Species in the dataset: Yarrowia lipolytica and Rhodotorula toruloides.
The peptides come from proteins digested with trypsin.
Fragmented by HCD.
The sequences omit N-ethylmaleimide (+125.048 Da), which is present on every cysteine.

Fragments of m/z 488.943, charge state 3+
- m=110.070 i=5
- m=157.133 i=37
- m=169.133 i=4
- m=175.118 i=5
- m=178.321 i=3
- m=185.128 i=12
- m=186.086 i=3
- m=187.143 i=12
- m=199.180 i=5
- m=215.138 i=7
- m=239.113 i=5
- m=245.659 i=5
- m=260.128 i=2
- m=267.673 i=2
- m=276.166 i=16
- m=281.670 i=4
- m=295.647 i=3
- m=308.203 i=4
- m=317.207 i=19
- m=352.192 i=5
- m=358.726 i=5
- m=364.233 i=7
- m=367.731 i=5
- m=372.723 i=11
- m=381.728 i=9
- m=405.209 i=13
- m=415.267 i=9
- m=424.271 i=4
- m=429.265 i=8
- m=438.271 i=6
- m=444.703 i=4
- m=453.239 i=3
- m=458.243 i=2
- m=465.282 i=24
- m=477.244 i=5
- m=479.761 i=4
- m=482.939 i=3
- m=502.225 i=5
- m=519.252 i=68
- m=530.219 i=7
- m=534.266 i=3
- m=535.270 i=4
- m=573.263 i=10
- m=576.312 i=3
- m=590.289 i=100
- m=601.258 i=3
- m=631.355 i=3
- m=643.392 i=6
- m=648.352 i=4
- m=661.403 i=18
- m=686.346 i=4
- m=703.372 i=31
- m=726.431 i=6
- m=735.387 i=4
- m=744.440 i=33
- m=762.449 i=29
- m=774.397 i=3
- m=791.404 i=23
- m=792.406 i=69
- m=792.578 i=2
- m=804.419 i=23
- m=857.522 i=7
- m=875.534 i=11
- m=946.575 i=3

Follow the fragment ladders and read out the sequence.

Given a precursor m/z of 488.943 and a charge of 3+, the neutral mass equals 1463.807 Da.

Reading the y ions from the C-terminus, with water plus a proton (19.018) as the start:
y1 175.118: +156.100 = R
y2 276.166: +101.048 = T
y3 405.209: +129.043 = E
y4 519.252: +114.043 = N
y5 590.289: +71.037 = A
y6 703.372: +113.083 = L/I
y7 804.419: +101.047 = T
What is left from the last y ion to MH+: 660.40 = residues left unassigned

b ladder, read from the N-terminal end, beginning with a proton (1.007):
b(n) 364.233: +363.226 = residues left unassigned
b(n) 465.282: +101.049 = T
b(n) 661.403: +196.121 = maybe P + V; order not shown
b(n) 762.449: +101.046 = T
b(n) 875.534: +113.085 = L/I
b(n) 946.575: +71.041 = A

From these steps alone: [363.226 Da]T[196.121 Da]TLANETR. Leu and Ile weigh the same, so both are written L.

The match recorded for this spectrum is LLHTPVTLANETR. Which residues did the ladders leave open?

LLH accounts for the 363.226 gap (calc. 363.227).
PV accounts for the 196.121 gap (calc. 196.121).
The peptide's calculated mass is 1463.810 Da.

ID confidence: near certain
Explained peaks:
y1	175.12
y2	276.17
y3	405.21
y4	519.25
y4(2+)	260.13
y5	590.29
y5(2+)	295.65
y6	703.37
y6(2+)	352.19
y7	804.42
b3	364.23
b4	465.28
b5(2+)	281.67
b6	661.40
b7	762.45
b7(2+)	381.73
b8	875.53
b8(2+)	438.27
b9	946.58
y4-NH3	502.23
y5-NH3	573.26
y6-NH3	686.35
b6-H2O	643.39
b7-H2O	744.44
b7-H2O(2+)	372.72
b8-H2O	857.52
b8-H2O(2+)	429.27
a2	199.18
prec-H2O(3+)	482.94
internal LA-CO	157.13
internal LA	185.13
internal AN	186.09
internal TL-CO	187.14
internal TL	215.14
internal HT	239.11
imm H	110.07